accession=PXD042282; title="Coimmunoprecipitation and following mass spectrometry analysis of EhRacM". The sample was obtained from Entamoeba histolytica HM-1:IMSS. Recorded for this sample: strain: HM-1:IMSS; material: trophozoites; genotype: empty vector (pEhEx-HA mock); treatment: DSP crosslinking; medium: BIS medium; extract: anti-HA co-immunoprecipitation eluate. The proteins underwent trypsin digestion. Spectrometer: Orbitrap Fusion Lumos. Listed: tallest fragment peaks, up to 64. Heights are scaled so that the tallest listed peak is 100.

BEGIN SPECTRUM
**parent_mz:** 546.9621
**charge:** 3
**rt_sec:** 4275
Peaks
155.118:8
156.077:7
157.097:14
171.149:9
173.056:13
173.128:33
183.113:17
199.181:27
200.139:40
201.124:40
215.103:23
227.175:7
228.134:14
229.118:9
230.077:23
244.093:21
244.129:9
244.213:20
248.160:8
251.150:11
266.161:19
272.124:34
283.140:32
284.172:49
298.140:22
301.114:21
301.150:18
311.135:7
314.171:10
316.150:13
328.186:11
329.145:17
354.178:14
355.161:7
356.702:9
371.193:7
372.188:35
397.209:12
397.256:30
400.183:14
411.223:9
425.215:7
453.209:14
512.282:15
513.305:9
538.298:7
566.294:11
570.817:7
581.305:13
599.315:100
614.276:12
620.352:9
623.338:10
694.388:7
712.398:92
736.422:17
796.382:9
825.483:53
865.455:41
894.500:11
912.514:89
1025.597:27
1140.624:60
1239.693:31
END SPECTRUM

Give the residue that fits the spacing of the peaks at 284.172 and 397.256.
The observed gap, 113.084, agrees with the residue mass of leucine or isoleucine (L/I), 113.084.

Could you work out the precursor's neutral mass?
Result 1637.864 Da; calc: (m/z − 1.00728) × 3.

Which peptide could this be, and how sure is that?
AGDGVVDLSLISDLHK, high

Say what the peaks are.
mz,ion
284.172,y2
397.256,y3
512.282,y4
599.315,y5
712.398,y6
356.702,y6^2
825.483,y7
912.514,y8
1025.597,y9
513.305,y9^2
1140.624,y10
570.817,y10^2
1239.693,y11
620.352,y11^2
244.093,b3
301.114,b4
400.183,b5
614.276,b7
266.161,y2-H2O
581.305,y5-H2O
694.388,y6-H2O
894.500,y8-H2O
796.382,b9-H2O
372.188,a5
157.097,int. GV
173.056,int. GD
173.128,int. LS-CO
183.113,int. LS-H2O
199.181,int. LI-CO
201.124,int. LS
215.103,int. VD
227.175,int. LI
229.118,int. DL
230.077,int. GDG
251.150,int. LH
272.124,int. DGV
298.140,int. DLS-H2O
314.171,int. VVD
316.150,int. DLS
328.186,int. VDL
329.145,int. GDGV
371.193,int. DGVV
453.209,int. SDLH